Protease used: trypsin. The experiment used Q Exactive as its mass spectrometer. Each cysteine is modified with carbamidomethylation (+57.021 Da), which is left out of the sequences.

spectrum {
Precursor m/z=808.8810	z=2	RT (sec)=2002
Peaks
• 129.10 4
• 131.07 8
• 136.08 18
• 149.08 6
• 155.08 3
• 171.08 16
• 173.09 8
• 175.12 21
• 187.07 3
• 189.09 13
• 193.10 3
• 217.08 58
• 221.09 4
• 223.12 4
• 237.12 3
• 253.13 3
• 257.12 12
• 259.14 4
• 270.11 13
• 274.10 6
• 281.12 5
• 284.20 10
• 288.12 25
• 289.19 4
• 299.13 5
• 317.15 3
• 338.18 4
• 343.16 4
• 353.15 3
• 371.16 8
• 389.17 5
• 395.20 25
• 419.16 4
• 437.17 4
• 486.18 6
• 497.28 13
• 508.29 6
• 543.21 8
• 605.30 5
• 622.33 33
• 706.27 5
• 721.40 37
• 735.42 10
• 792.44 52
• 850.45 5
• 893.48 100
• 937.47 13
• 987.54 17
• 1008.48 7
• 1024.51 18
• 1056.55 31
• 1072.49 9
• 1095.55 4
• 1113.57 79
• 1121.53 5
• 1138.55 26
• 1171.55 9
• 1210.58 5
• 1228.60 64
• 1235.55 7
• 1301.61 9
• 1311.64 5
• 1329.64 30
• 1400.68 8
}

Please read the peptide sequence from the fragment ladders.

The neutral mass of the precursor (m/z 808.8810, 2+) is 1615.747 Da.

y series read C-terminus first; origin at water plus a proton (19.018):
y1 175.12: +156.10 = R
y2 338.18: +163.06 = Y
y3 395.20: +57.02 = G
y5 622.33: +227.13 = a mass that would fit A + R, or L/I + N, or Q + V
y6 721.40: +99.07 = V
y7 792.44: +71.04 = A
y8 893.48: +101.04 = T
y9 1056.55: +163.07 = Y
y10 1113.57: +57.02 = G
y11 1228.60: +115.03 = D
y12 1329.64: +101.04 = T
y13 1400.68: +71.04 = A
Subtract the last y ion from the whole peptide (MH+): 216.07 = a mass that would fit D + T, or E + S

We read the b series from the N-terminus, starting from a proton (1.007):
b2 217.08: +216.07 = a mass that would fit D + T, or E + S
b3 288.12: +71.04 = A
b4 389.17: +101.05 = T

That gives [gap 216.07]ATDGYTAV[gap 227.13]GYR; these steps do not settle the rest.

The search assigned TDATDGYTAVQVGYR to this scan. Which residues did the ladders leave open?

Gap 216.07 -> TD (216.075)
Gap 227.13 -> QV (227.127)
The peptide's calculated mass is 1615.748 Da.

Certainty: 99%
Peak labels: 136.08 (Y immonium), 155.08 (AT-H2O internal), 173.09 (AT internal), 175.12 (y1), 187.07 (DA internal), 189.09 (a2), 193.10 (GY-CO internal), 217.08 (b2), 221.09 (GY internal), 270.11 (b3-H2O), 274.10 (TDG internal), 288.12 (b3), 338.18 (y2), 371.16 (b4-H2O), 389.17 (b4), 395.20 (y3), 437.17 (TDGY internal), 486.18 (b5-H2O), 543.21 (b6-H2O), 605.30 (y5-NH3), 622.33 (y5), 706.27 (b7-H2O), 721.40 (y6), 792.44 (y7), 893.48 (y8), 1056.55 (y9), 1095.55 (y10-H2O), 1113.57 (y10), 1210.58 (y11-H2O), 1228.60 (y11), 1311.64 (y12-H2O), 1329.64 (y12), 1400.68 (y13)
Probable second peptide in the scan: VALVYGQM(+15.99)NEPPGAR/2 at m/z 809.41, with 284.20 (b3), 497.28 (y5), 1072.49 (y10), 1121.53 (b10), 1235.55 (y11)